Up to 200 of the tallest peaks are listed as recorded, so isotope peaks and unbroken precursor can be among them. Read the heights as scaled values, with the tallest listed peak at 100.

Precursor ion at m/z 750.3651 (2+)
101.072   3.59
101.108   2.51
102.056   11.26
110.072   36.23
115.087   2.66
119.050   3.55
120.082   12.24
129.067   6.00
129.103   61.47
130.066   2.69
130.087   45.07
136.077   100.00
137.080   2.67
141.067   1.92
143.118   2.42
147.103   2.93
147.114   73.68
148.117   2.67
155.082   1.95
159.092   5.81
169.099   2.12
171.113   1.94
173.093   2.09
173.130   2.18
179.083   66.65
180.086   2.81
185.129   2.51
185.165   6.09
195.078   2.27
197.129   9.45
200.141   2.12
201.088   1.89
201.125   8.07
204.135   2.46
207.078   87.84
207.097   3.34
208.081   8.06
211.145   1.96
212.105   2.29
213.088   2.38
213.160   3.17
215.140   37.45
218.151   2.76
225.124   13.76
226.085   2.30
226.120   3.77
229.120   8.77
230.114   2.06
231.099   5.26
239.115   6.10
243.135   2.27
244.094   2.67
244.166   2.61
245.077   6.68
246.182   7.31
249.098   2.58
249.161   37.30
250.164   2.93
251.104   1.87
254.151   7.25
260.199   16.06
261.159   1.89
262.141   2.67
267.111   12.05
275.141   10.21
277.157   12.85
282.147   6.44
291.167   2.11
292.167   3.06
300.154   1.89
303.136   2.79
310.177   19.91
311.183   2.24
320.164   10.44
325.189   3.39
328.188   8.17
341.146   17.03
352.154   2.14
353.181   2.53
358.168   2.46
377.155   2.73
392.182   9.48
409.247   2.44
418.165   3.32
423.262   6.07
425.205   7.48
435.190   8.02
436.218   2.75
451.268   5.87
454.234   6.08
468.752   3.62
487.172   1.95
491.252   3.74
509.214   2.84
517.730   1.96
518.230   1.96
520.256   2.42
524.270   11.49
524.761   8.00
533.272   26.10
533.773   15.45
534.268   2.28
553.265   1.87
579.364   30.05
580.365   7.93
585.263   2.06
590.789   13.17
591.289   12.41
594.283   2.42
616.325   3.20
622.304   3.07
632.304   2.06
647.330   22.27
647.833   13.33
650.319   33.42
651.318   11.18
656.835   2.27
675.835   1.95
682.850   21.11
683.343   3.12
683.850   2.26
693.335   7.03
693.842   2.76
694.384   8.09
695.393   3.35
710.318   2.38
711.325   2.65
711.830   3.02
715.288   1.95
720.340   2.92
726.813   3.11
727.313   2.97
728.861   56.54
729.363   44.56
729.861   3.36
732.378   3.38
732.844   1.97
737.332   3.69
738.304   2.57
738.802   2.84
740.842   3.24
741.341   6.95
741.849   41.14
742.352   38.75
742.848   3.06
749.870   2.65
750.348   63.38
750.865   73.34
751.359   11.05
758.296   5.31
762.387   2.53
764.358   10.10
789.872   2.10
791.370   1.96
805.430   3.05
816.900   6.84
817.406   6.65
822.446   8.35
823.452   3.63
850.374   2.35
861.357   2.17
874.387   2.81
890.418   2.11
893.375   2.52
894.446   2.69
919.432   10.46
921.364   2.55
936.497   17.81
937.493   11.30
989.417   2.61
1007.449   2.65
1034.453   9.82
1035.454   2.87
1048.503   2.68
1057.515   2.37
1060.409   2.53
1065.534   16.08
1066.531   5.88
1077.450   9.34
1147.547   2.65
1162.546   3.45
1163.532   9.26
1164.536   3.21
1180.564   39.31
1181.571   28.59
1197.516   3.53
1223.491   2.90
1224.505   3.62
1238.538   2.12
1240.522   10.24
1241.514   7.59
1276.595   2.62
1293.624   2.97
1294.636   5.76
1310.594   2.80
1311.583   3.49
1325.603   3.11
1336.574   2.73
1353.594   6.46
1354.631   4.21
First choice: (carb)-YIDENQDRYIK
Confidence: 99%
PTMs: carbamylation on the N-terminus | Error: +6.9 ppm | Bond coverage: 10 of 10 | Protein's organism: Homo sapiens | Precursor neutral mass: 1498.716 Da | Residues whose order the peaks leave open: none
Fragment assignments:
Q immonium: 101.07
K immonium: 101.11
E immonium: 102.06
y1-H2O: 129.10
y1-NH3: 130.09
Y immonium: 136.08
Y immonium 13C: 137.08
y1: 147.11
y1 13C: 148.12
a1: 179.08
a1 13C: 180.09
int(ID-CO): 201.13
b1: 207.08
b1 13C: 208.08
int(EN-H2O): 226.09
int(ID): 229.12
int(EN): 244.09
int(DE): 245.08
int(YI-CO): 249.16
int(YI-CO) 13C: 250.16
y2: 260.20
int(YI): 277.16
a2: 292.17
b2: 320.16
y3: 423.26
b3: 435.19
y7++: 468.75
y8-H2O++: 524.27
y8-NH3++: 524.76
y8++: 533.27
y8++ 13C: 533.77
y4: 579.36
y4 13C: 580.37
y9++: 590.79
y9++ 13C: 591.29
y10++: 647.33
y10++ 13C: 647.83
y5: 694.38
y5 13C: 695.39
parent-NH3++: 741.85
parent-NH3++ 13C: 742.35
parent-NH3++ 13C2: 742.85
y6-NH3: 805.43
y6: 822.45
y6 13C: 823.45
b7: 921.36
y7: 936.50
y7 13C: 937.49
y8-NH3: 1048.50
y8: 1065.53
y8 13C: 1066.53
b8: 1077.45
y9-H2O: 1162.55
y9-NH3: 1163.53
y9-NH3 13C: 1164.54
y9: 1180.56
y9 13C: 1181.57
b9-NH3: 1223.49
b9-NH3 13C: 1224.51
b9: 1240.52
b10-NH3: 1336.57
b10: 1353.59

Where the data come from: Taxonomy: Homo sapiens. The digestion used trypsin. Frag. method: HCD.